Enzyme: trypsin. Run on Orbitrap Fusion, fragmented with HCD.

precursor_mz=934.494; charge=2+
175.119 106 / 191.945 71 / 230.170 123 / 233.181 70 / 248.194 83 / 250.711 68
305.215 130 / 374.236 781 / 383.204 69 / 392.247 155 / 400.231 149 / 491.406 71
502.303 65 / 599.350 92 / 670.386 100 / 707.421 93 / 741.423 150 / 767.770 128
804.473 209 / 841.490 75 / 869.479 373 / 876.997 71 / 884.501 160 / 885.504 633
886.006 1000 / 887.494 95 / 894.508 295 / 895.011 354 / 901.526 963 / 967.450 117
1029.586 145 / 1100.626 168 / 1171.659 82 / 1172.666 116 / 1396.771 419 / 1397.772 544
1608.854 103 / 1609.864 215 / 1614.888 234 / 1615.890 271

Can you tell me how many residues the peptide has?
15 amino acid residues.

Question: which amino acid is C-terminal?
R, that is, arginine.

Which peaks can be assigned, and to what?
175.12 y1+; 305.22 tag ion; 383.20 y4-NH3+; 400.23 y4+; 502.30 PPPPL internal; 599.35 b3-H3PO4+; 670.39 b4-H3PO4+; 707.42 y7+; 741.42 b5-H3PO4+; 804.47 y8+; 869.48 b6-H3PO4+; 884.50 y9-NH3+; 885.50 precursor-H3PO4++; 886.01 precursor-H3PO4++ isotope; 901.53 y9+; 967.45 b6+; 1029.59 y10+; 1100.63 y11+; 1171.66 y12+; 1172.67 y12+ isotope; 1396.77 y14+; 1397.77 y14+ isotope

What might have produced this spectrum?
[TMTpro]-S[Phospho]PQAAQPPPPLPGAR (near certain, 99%)

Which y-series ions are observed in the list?
y1, y4, y7, y8, y9, y10, y11, y12 and y14.